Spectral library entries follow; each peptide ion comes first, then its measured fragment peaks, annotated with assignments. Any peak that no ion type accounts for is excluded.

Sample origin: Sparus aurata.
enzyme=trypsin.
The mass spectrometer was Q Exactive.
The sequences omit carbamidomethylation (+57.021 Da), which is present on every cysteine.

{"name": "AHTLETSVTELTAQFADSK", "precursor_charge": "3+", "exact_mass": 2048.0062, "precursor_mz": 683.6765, "x": [147.112,209.103,234.144,349.171,420.208,461.732,552.276,567.275,653.323,678.306,695.336,722.345,740.353,766.369,821.412,839.420,867.416,922.459,980.499,1051.499,1069.506], "intensity": [74.3,45.3,75.9,34.3,34.1,33.9,33.2,47.6,26.3,37.0,26.7,51.2,35.1,57.4,43.4,35.7,100.0,31.4,42.4,25.2,30.5], "annotation": ["y1","b2","y2","y3","y4","b9-H2O^2+","b5","y5","b6","y6-NH3","y6","b7-H2O","b7","y7","b8-H2O","b8","y8","b9-H2O","y9","b10-H2O","b10"]}
Probability correct: 0.99